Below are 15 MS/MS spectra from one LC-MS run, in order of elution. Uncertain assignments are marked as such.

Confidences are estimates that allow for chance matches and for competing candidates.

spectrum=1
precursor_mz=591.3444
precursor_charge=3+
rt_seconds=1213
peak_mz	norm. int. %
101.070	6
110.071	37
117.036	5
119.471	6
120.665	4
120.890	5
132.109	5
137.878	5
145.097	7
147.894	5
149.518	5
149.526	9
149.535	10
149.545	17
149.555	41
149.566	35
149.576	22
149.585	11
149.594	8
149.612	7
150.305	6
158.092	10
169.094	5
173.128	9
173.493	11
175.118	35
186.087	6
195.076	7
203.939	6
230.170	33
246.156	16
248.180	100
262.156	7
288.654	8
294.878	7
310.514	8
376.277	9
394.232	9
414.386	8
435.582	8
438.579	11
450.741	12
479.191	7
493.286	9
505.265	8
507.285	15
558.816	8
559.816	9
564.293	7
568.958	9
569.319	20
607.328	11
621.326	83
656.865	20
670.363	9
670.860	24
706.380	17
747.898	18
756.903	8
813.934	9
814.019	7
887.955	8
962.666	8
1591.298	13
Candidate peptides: no confident match
Measured neutral mass: 1771.011 Da

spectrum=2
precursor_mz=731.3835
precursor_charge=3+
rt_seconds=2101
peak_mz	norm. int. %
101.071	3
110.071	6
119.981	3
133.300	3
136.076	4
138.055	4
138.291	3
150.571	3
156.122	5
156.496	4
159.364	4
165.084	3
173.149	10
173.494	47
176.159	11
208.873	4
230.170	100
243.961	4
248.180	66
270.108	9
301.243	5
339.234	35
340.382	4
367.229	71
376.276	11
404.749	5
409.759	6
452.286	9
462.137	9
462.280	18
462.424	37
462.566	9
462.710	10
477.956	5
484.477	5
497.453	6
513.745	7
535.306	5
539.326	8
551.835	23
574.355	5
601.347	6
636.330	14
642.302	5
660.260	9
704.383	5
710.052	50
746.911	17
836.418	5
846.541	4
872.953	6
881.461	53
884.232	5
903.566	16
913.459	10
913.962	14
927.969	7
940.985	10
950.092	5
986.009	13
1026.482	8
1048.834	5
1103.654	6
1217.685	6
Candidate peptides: no reliable match
Measured neutral mass: 2191.129 Da

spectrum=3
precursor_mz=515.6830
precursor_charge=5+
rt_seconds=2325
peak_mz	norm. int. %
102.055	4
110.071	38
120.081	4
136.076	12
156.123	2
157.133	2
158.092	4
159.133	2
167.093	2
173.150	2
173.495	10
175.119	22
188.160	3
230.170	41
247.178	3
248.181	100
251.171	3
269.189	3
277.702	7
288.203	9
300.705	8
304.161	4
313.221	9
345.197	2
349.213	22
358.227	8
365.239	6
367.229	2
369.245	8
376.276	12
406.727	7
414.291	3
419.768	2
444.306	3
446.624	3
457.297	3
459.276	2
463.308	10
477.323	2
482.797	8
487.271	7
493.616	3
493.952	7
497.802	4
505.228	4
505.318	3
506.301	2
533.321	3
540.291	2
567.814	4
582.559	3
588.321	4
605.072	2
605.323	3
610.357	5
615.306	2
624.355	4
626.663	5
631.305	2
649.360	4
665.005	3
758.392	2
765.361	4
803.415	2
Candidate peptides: none found
Measured neutral mass: 2573.379 Da

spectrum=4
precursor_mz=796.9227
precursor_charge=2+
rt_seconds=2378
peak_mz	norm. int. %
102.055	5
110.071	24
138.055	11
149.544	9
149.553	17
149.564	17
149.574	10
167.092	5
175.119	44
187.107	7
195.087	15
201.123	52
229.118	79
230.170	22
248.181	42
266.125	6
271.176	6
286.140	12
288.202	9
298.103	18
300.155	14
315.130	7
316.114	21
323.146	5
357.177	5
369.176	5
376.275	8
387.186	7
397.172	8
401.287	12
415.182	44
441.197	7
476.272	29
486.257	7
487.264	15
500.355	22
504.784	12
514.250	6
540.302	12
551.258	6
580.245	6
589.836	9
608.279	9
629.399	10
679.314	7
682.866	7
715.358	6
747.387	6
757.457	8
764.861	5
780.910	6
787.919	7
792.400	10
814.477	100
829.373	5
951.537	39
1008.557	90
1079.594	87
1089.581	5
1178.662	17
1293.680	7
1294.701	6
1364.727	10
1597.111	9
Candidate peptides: unidentified
Measured neutral mass: 1591.831 Da

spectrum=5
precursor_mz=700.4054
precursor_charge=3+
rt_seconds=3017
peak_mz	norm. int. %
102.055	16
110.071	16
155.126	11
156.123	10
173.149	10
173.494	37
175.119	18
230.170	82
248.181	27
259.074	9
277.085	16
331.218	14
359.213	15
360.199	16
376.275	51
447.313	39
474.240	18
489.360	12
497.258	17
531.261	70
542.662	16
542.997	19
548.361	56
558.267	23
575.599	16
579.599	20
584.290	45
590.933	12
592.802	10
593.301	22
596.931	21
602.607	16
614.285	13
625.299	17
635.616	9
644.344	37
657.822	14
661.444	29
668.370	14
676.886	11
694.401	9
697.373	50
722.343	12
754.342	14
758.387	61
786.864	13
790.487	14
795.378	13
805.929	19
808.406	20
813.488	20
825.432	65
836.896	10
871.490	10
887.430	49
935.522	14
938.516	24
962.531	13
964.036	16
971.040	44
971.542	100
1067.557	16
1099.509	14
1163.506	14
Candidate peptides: not identified
Measured neutral mass: 2098.194 Da

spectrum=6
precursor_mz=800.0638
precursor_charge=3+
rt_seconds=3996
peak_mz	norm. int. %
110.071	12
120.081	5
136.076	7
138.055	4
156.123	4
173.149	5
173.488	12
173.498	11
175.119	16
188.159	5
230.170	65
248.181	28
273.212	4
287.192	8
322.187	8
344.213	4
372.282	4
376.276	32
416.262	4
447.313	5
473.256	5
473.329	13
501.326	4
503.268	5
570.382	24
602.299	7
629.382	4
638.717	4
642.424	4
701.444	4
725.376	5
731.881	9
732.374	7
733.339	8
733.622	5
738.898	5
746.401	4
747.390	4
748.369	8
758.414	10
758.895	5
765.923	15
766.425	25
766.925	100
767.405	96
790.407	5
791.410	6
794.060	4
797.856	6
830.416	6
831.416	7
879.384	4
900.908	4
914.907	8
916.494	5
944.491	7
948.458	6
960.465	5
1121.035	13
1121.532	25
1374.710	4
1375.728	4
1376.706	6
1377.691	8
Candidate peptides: unidentified
Measured neutral mass: 2397.170 Da

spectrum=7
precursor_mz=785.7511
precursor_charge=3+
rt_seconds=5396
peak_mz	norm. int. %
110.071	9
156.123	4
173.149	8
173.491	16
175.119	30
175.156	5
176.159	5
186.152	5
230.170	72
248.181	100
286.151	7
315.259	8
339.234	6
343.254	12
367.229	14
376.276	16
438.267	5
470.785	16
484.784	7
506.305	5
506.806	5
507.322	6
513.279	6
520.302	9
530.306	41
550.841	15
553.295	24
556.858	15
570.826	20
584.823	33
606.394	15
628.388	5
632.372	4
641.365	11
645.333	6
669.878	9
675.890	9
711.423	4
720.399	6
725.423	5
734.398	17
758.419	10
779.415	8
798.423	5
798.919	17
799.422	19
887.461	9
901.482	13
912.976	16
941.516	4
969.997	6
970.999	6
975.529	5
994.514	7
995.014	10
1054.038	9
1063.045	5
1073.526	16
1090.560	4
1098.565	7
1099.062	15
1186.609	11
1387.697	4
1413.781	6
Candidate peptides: no reliable match
Measured neutral mass: 2354.231 Da

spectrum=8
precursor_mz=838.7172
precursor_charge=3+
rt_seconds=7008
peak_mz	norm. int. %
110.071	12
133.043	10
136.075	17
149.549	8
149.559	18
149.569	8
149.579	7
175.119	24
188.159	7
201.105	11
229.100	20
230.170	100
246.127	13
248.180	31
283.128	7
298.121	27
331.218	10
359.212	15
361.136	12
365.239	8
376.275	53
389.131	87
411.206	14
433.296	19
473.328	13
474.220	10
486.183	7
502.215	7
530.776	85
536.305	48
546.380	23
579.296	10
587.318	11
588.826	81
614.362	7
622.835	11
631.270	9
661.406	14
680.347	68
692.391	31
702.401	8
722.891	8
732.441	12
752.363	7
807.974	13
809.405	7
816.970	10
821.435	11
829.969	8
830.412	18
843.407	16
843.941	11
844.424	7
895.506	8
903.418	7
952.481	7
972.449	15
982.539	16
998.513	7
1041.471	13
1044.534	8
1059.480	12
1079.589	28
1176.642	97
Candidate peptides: none found
Measured neutral mass: 2513.130 Da

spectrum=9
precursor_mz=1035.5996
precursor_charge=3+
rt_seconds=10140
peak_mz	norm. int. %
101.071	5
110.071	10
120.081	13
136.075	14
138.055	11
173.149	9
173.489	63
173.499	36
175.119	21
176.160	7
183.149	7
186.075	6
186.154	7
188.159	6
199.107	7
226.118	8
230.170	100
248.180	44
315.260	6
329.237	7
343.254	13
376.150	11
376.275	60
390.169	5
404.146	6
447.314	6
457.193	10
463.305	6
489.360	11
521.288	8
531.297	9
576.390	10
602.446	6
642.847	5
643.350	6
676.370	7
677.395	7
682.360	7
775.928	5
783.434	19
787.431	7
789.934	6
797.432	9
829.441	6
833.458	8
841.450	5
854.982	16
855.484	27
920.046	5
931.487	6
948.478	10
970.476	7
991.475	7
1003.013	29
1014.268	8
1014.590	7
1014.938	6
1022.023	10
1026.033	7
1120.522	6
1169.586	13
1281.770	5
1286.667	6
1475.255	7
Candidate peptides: no confident match
Measured neutral mass: 3103.777 Da

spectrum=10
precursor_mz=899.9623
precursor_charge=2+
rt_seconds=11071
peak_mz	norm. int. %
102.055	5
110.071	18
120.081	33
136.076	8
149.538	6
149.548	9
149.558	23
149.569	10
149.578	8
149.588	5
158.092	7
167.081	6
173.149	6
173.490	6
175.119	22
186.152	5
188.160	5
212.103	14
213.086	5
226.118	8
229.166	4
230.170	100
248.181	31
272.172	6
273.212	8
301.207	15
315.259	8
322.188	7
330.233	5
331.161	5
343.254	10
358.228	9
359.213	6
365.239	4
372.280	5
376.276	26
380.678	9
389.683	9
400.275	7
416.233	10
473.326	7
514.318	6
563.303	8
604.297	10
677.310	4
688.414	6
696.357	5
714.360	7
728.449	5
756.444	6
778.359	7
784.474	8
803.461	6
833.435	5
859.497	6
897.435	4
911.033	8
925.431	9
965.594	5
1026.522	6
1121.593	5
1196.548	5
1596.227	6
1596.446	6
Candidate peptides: unidentified
Measured neutral mass: 1797.910 Da

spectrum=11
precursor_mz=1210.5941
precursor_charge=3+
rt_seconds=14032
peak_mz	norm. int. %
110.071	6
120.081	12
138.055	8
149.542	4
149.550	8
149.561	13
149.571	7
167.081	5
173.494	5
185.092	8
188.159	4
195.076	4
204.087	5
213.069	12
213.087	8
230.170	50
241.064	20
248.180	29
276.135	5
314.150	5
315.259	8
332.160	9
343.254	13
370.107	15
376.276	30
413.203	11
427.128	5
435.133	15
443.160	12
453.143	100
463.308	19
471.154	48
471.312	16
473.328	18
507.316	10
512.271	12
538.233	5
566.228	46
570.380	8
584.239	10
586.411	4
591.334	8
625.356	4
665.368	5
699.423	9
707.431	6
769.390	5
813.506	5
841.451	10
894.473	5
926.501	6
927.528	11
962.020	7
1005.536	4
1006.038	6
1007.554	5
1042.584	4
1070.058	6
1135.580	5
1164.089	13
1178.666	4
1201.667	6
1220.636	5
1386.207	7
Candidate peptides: none found
Measured neutral mass: 3628.760 Da
A peptide near this m/z would explain some peaks: (tmt)-LQVELDNVTGLLTQSDSK(tmt)/2 at m/z 1209.68, with y1 376.276, y2 463.308, b2 471.312, b3 570.380, y4 665.368, b4 699.423, y6 894.473, y7 1007.554

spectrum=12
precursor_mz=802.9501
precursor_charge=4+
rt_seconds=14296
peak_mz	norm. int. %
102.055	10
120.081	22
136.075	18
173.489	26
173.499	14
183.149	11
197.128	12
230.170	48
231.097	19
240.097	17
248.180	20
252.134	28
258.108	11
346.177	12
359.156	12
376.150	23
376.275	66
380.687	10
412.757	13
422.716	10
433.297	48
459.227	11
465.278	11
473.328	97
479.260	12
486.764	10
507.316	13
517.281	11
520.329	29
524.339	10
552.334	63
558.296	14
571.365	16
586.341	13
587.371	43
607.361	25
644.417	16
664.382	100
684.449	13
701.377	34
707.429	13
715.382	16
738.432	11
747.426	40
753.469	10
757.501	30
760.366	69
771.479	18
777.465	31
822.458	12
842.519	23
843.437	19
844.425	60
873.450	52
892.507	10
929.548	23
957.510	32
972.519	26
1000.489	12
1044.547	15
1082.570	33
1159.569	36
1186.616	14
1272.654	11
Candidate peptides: unidentified
Measured neutral mass: 3207.771 Da
A peptide near this m/z would explain some peaks: (tmt)-TADQDLVVDVGQPLTM(ox)VVPYDAYPK(tmt)/4 at m/z 802.93, with y1 376.275, y2 473.328, b3 517.281, y4 707.429, b5 760.366, y5 822.458, b6 873.450, b7 972.519, y7 1082.570, b9 1186.616

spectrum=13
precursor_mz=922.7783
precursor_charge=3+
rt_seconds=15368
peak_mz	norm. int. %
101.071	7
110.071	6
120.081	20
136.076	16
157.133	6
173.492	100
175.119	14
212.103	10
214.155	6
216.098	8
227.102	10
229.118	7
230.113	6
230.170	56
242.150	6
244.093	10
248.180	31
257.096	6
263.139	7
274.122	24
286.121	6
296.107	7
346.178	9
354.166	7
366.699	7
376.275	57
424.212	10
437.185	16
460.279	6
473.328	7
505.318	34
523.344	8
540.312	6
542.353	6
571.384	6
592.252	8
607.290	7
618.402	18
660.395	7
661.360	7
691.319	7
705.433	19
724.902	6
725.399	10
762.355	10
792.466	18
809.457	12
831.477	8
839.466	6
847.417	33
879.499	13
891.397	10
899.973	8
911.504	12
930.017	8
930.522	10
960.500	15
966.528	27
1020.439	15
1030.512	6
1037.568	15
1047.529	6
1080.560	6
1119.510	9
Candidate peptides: none found
Measured neutral mass: 2765.313 Da

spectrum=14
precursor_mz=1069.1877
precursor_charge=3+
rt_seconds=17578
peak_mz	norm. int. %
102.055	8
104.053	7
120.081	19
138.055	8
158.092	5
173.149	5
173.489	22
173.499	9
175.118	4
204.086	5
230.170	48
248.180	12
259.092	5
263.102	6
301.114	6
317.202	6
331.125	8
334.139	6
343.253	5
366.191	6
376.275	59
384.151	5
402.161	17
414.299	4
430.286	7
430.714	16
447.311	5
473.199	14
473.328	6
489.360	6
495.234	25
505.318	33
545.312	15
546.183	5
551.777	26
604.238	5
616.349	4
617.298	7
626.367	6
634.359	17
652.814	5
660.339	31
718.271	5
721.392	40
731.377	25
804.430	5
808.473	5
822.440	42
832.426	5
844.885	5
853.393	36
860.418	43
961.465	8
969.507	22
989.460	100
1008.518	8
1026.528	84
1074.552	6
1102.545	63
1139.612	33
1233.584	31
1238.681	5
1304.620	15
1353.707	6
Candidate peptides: no reliable match
Measured neutral mass: 3204.541 Da

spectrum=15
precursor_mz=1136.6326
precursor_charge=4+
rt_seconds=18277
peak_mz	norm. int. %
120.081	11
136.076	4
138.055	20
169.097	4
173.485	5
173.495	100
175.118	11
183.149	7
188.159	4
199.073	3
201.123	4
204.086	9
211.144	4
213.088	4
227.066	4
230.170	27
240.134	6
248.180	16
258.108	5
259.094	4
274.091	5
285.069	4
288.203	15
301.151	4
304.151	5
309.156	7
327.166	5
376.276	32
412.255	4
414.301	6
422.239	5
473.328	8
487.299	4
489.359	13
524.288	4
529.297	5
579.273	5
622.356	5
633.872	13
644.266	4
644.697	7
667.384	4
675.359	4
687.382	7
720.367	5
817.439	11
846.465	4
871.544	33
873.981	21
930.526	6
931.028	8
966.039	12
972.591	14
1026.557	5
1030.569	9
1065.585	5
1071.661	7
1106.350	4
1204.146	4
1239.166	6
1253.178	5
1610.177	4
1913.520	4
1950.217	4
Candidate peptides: unknown
Measured neutral mass: 4542.501 Da

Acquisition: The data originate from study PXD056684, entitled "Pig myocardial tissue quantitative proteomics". The material is from Sus scrofa domesticus. Recorded for this sample: strain: Large White; material: myocardial tissue. Peptides were generated by digestion with trypsin. The fragmentation method was HCD, and the measurements were made on Orbitrap Fusion.